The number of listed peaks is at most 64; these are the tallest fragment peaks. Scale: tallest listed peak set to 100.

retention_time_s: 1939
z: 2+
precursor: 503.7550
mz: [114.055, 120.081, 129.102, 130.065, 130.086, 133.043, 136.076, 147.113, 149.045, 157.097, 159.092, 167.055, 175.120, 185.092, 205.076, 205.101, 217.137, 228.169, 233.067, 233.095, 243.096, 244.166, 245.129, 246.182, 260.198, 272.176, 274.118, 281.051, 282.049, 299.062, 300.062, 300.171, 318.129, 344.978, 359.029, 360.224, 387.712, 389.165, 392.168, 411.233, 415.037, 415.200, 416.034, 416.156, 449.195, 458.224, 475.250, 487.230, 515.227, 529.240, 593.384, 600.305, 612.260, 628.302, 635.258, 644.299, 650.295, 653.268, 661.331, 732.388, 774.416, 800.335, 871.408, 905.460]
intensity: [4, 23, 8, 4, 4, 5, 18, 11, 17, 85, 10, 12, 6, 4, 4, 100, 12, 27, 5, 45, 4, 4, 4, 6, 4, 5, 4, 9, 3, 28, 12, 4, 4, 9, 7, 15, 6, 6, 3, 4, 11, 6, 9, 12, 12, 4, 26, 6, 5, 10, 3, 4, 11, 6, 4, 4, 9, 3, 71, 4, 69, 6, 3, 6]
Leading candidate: TMIWDNVK, very high
Mods: none
Elemental formula: C45H71N11O13S
Calculated monoisotopic mass: 1005.4954 Da
Share of listed intensity explained: 54%
Bonds covered: 7 of 7
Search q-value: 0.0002
Protein match: Maestro heat like repeat family member 2B (MROH2B, F7AX38)
Position in protein: 871-878
Stretches of unproven order: none
Peaks accounted for: 129.102 -> y_1-H2O, 130.086 -> y_1-NH3, 147.113 -> y_1, 159.092 -> imm W, 205.101 -> a_2, 228.169 -> y_2-H2O, 233.095 -> b_2, 246.182 -> y_2, 272.176 -> int(IW-CO), 300.171 -> int(IW), 360.224 -> y_3, 387.712 -> y_6(2+), 415.200 -> int(IWD), 416.156 -> int(WDN), 458.224 -> y_4-NH3, 475.250 -> y_4, 515.227 -> int(WDNV), 529.240 -> int(IWDN), 644.299 -> y_5-NH3, 661.331 -> y_5, 774.416 -> y_6, 905.460 -> y_7

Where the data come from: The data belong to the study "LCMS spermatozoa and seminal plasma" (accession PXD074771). Taxonomy: Equus caballus. Ejaculates separated into seminal plasma and sperm pellet; proteins digested and analysed by Vanquish nanoLC with Orbitrap Exploris 240 in DDA mode; Sequest HT search against horse UniProt proteome, 1% FDR. Recorded for this sample: material: spermatozoa (semen pellet). Protease: trypsin. The method of fragmentation was HCD.